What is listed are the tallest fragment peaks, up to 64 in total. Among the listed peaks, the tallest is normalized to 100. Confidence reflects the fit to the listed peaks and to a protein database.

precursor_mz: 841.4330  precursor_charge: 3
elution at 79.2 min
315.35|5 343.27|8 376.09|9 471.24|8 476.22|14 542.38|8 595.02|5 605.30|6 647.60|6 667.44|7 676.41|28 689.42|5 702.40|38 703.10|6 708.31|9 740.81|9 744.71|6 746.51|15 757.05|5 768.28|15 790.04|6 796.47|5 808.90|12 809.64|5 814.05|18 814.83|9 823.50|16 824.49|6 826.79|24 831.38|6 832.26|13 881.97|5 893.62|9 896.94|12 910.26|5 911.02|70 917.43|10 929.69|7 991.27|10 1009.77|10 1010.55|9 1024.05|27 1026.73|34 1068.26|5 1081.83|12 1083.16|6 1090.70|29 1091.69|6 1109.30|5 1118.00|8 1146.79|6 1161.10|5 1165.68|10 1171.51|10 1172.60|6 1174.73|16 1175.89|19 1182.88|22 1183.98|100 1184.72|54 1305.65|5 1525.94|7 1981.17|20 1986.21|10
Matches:
1. [+229.1629]-LQAFGFC[+45.9877]EYK[+229.1629]EPESTLR: 99%
Modified residues: a TMT 6/10/11-plex tag on the N-terminus, methylthio (MMTS) blocking on C7 and a TMT 6/10/11-plex tag on K10
Molecular formula: C108[13C]8H178N24[15N]2O32S2
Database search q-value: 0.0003
Protein: RNA-binding protein 25 (RBM25, P49756)
Species: Homo sapiens
Stretches of unproven order: S14-T15
Peak annotations:
315.35|5 [a1] 343.27|8 [b1] 376.09|9 [unknown] 471.24|8 [b2] 476.22|14 [y4] 542.38|8 [b3] 595.02|5 [y8^2] 605.30|6 [y5] 647.60|6 [unknown] 667.44|7 [y9-H2O^2] 676.41|28 [y9^2] 689.42|5 [b4] 702.40|38 [y6] 703.10|6 [unknown] 708.31|9 [unknown] 740.81|9 [y10^2] 744.71|6 [unknown] 746.51|15 [b5] 757.05|5 [unknown] 768.28|15 [unknown] 790.04|6 [unknown] 796.47|5 [unknown] 808.90|12 [unknown] 809.64|5 [unknown] 814.05|18 [unknown] 814.83|9 [unknown] 823.50|16 [unknown] 824.49|6 [unknown] 826.79|24 [unknown] 831.38|6 [y7] 832.26|13 [unknown] 881.97|5 [unknown] 893.62|9 [b6] 896.94|12 [unknown] 910.26|5 [unknown] 911.02|70 [b11^2] 917.43|10 [y13^2] 929.69|7 [unknown] 991.27|10 [y14^2] 1009.77|10 [unknown] 1010.55|9 [unknown] 1024.05|27 [b13^2] 1026.73|34 [y15^2] 1068.26|5 [unknown] 1081.83|12 [y16-H2O^2] 1083.16|6 [unknown] 1090.70|29 [y16^2] 1091.69|6 [unknown] 1109.30|5 [b15-H2O^2] 1118.00|8 [b15^2] 1146.79|6 [unknown] 1161.10|5 [unknown] 1165.68|10 [b16-H2O^2] 1171.51|10 [b8] 1172.60|6 [b8 M+1] 1174.73|16 [b16^2] 1175.89|19 [unknown] 1182.88|22 [unknown] 1183.98|100 [unknown] 1184.72|54 [unknown] 1305.65|5 [unknown] 1525.94|7 [unknown] 1981.17|20 [y14] 1986.21|10 [unknown]

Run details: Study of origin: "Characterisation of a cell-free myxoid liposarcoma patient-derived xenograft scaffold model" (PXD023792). Sample origin: Homo sapiens. Sample details: material: decellularised tumour scaffold; clinical group: myxoid liposarcoma. The proteins were cleaved with trypsin. The fragmentation method was CID, and the measurements were made on Orbitrap Fusion. Fragments were measured at unit resolution, so match them within 0.5 m/z.